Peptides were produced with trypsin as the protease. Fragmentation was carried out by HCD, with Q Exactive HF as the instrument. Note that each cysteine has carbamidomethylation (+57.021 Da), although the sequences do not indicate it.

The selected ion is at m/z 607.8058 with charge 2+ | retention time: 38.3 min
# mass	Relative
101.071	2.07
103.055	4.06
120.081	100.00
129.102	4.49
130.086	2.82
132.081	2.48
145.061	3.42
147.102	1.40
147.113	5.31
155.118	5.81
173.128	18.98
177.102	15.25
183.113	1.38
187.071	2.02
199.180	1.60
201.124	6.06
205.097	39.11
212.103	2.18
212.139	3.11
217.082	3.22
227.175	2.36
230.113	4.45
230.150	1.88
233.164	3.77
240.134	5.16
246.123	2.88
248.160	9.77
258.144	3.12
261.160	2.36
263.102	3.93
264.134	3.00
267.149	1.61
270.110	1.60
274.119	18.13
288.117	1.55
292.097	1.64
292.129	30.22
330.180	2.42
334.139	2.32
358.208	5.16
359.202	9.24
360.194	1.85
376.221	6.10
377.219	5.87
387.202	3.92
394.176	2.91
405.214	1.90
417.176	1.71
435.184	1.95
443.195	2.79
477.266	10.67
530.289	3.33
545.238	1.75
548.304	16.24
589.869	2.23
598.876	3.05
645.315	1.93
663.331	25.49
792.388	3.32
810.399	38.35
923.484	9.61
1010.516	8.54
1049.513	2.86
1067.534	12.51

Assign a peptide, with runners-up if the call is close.
FGSLFDATQTK 99%

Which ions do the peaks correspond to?
  101.071 imm. Q
  120.081 imm. F
  129.102 y1-H2O
  130.086 y1-NH3
  145.061 internal GS
  147.113 y1
  173.128 internal SL-CO
  177.102 a2
  183.113 internal SL-H2O
  187.071 internal DA
  201.124 internal SL
  205.097 b2
  212.103 internal TQ-H2O
  230.113 internal TQ
  230.150 y2-H2O
  233.164 internal LF-CO
  240.134 internal GSL-H2O
  248.160 y2
  258.144 internal GSL
  261.160 internal LF
  263.102 internal FD
  264.134 a3
  270.110 internal DAT-H2O
  274.119 b3-H2O
  288.117 internal DAT
  292.129 b3
  334.139 internal FDA
  358.208 y3-H2O
  376.221 y3
  377.219 a4
  387.202 b4-H2O
  405.214 b4
  477.266 y4
  530.289 y5-H2O
  548.304 y5
  645.315 y6-H2O
  663.331 y6
  792.388 y7-H2O
  810.399 y7
  923.484 y8
  1010.516 y9
  1067.534 y10

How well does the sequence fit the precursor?
Expected m/z 607.8062; deviation -0.7 ppm.